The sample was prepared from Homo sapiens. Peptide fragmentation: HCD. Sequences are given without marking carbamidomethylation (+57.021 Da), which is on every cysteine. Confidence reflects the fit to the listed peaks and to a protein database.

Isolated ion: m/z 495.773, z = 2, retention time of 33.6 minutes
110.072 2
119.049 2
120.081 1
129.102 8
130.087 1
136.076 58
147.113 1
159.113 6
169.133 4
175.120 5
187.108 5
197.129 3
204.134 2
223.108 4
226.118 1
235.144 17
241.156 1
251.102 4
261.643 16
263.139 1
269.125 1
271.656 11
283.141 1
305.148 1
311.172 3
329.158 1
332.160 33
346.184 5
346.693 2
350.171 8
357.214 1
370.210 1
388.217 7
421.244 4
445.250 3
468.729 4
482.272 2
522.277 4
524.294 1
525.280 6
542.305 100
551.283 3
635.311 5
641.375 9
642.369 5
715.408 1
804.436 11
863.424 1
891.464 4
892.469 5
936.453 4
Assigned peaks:
175.120  y1
346.184  y3
445.250  y4
542.305  y5
271.656  y5++
641.375  y6
804.436  y7
891.464  y8
187.108  b2
350.171  b3
329.158  y3-NH3
525.280  y5-NH3
332.160  b3-H2O
159.113  a2
169.133  internal VP-CO
197.129  internal VP
223.108  internal SY-CO
235.144  internal YV-CO
251.102  internal SY
263.139  internal YV
311.172  internal PVN
136.076  immonium Y
Rank 1: VSYVPVNGR
Match confidence: very strong, 99%
Calculated monoisotopic mass: 989.5294 Da | Residues whose order the peaks leave open: N7-G8